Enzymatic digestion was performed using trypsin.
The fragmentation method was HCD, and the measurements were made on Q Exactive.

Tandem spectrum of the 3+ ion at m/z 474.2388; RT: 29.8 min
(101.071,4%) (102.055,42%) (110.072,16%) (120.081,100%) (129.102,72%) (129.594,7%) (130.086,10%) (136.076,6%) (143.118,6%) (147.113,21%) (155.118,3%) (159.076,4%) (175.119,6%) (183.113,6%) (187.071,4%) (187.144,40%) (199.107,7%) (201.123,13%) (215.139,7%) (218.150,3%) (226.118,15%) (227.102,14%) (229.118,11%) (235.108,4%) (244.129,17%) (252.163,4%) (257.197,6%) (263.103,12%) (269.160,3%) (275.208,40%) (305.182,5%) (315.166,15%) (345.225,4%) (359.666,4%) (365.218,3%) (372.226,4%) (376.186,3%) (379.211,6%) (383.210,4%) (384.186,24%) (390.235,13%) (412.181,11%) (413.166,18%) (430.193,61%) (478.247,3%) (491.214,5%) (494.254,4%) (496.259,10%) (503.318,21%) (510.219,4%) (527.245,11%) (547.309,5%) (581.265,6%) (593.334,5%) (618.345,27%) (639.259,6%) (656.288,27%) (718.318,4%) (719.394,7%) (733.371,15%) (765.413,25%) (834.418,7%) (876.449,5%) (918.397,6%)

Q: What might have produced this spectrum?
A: KADDPEFDLDKK
Match confidence: almost certain, 98%

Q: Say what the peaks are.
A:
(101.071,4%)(n/a) (102.055,42%)(Imm-E) (110.072,16%)(n/a) (120.081,100%)(Imm-F) (129.102,72%)(y1-H2O) (129.594,7%)(y2-NH3^2) (130.086,10%)(y1-NH3) (136.076,6%)(n/a) (143.118,6%)(n/a) (147.113,21%)(y1) (155.118,3%)(n/a) (159.076,4%)(AD-CO internal) (175.119,6%)(n/a) (183.113,6%)(b2-NH3) (187.071,4%)(AD internal) (187.144,40%)(n/a) (199.107,7%)(PE-CO internal) (201.123,13%)(DL-CO internal) (215.139,7%)(n/a) (218.150,3%)(n/a) (226.118,15%)(n/a) (227.102,14%)(PE internal) (229.118,11%)(DL internal) (235.108,4%)(FD-CO internal) (244.129,17%)(DK internal) (252.163,4%)(y4^2) (257.197,6%)(y2-H2O) (263.103,12%)(FD internal) (269.160,3%)(n/a) (275.208,40%)(y2) (305.182,5%)(n/a) (315.166,15%)(b3) (345.225,4%)(n/a) (359.666,4%)(n/a) (365.218,3%)(n/a) (372.226,4%)(y3-H2O) (376.186,3%)(FDL internal) (379.211,6%)(n/a) (383.210,4%)(y6^2) (384.186,24%)(n/a) (390.235,13%)(y3) (412.181,11%)(b4-H2O) (413.166,18%)(b4-NH3) (430.193,61%)(b4) (478.247,3%)(n/a) (491.214,5%)(FDLD internal) (494.254,4%)(n/a) (496.259,10%)(y8^2) (503.318,21%)(y4) (510.219,4%)(b5-NH3) (527.245,11%)(b5) (547.309,5%)(n/a) (581.265,6%)(n/a) (593.334,5%)(n/a) (618.345,27%)(y5) (639.259,6%)(b6-NH3) (656.288,27%)(b6) (718.318,4%)(n/a) (719.394,7%)(n/a) (733.371,15%)(n/a) (765.413,25%)(y6) (834.418,7%)(n/a) (876.449,5%)(y7-H2O) (918.397,6%)(n/a)

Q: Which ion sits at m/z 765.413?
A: m/z 765.413, ion y6, the last 6 residues (FDLDKK), charge 1+.